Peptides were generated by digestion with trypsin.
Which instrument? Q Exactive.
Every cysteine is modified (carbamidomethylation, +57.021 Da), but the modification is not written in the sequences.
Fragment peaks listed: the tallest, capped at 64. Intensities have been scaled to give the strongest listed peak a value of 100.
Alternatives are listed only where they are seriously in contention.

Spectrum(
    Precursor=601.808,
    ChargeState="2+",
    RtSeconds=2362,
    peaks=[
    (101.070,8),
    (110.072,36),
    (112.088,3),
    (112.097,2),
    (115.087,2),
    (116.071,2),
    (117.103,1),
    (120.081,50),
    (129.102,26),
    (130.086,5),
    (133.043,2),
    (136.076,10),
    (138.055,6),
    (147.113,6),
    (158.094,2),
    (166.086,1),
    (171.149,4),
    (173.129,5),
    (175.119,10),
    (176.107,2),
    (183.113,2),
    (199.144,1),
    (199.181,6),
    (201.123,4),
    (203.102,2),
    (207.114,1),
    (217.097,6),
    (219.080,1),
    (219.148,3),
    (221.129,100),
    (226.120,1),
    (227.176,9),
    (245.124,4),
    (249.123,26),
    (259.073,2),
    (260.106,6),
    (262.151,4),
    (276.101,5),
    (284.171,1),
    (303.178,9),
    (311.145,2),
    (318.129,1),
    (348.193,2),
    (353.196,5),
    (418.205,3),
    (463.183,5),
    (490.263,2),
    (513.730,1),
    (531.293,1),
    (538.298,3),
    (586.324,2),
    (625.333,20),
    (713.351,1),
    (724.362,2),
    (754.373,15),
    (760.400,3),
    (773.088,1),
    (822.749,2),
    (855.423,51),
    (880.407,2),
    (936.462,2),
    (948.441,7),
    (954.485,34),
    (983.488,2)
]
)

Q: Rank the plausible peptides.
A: TFVTESYISR
Confidence in the match: confident

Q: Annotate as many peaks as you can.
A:
m/z 112.09: imm R-NH3
m/z 120.08: imm F
m/z 136.08: imm Y
m/z 158.09: y1-NH3
m/z 173.13: int VT-CO
m/z 175.12: y1
m/z 183.11: int VT-H2O
m/z 201.12: int VT
m/z 221.13: a2
m/z 245.12: y2-NH3
m/z 249.12: b2
m/z 262.15: y2
m/z 318.13: int TES
m/z 348.19: b3
m/z 538.30: y4
m/z 625.33: y5
m/z 754.37: y6
m/z 855.42: y7
m/z 954.49: y8

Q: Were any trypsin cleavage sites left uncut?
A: Count: 0.

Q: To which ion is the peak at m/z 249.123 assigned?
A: Ion: b2. m/z: 249.123. Corresponds to the first 2 residues (TF), charge 1+.

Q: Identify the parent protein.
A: Methyl-accepting chemotaxis protein (TPE_2149, S6A1F2, Treponema pedis), residues 99 to 108.